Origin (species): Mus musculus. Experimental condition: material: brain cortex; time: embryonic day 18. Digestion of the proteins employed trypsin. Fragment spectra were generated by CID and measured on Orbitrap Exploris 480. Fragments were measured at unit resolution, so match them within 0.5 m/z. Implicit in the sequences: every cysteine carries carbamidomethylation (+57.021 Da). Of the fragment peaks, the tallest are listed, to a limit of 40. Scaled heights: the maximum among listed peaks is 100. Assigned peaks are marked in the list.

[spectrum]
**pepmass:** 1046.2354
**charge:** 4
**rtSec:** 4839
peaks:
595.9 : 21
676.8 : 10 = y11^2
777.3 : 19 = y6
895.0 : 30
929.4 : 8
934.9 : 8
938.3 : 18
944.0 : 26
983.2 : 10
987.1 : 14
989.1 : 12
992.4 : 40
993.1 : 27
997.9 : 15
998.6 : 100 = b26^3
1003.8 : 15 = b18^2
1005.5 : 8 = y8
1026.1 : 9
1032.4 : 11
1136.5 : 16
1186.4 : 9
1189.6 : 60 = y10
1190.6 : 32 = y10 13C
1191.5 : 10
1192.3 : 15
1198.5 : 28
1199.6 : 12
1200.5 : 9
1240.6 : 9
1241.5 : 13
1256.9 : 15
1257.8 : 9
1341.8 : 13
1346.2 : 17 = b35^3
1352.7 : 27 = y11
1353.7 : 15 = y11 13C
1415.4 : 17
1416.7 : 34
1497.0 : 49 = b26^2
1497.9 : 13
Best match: VYTM[Oxidation]GPPREELSSRSVSLTCMIN[Deamidated]GFYPSDISVEWEK
Assignment confidence: very weak
Close rivals: VYTMGPPREELSSRSVSLTCM[Oxidation]IN[Deamidated]GFYPSDISVEWEK [very weak]; VYTM[Oxidation]GPPREELSSRSVSLTCMINGFYPSDISVEWEK at M+1 [very weak]